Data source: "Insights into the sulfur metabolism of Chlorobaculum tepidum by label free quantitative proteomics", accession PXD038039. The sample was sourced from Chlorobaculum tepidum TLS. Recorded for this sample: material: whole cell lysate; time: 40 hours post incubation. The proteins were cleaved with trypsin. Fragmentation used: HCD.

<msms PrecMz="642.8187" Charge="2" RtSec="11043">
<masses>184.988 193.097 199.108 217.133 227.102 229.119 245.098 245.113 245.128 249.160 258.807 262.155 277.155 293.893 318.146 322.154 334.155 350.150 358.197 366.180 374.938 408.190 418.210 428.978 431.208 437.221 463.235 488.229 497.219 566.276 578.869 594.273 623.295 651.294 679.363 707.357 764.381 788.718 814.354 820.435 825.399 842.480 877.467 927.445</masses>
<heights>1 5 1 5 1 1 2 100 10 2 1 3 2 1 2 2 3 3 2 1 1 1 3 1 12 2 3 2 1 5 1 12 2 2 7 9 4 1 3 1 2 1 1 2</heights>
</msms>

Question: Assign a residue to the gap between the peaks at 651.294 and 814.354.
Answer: The two peaks differ by 163.060; this matches tyrosine (Y), residue mass 163.063.

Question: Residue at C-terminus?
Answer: E, glutamate.

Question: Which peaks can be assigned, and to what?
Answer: 245.11 is y2; 358.20 is y3; 820.44 is y6; 318.15 is b3; 651.29 is b5; 814.35 is b6; 927.45 is b7; 227.10 is y2-H2O; 193.10 is a2; 623.30 is a5; 217.13 is internal PF-CO; 245.13 is internal PF; 249.16 is internal YL-CO; 277.16 is internal YL; 322.15 is internal WY-CO; 334.16 is internal FW; 350.15 is internal WY; 408.19 is internal YPF; 431.21 is internal PFW; 463.24 is internal WYL; 497.22 is internal FWY; 594.27 is internal YPFW; 707.36 is internal PFWYL

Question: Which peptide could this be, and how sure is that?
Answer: GYPFWYLIPE
Confidence: very strong, 99%

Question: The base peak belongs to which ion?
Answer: Peak m/z 245.113 -> y2: the last 2 residues (PE), charge 1+.

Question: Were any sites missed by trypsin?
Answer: None were missed.

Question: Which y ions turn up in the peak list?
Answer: y2, y3 and y6.

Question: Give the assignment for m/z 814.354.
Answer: m/z: 814.354 | Ion: b6 | Description: the first 6 residues (GYPFWY), charge 1+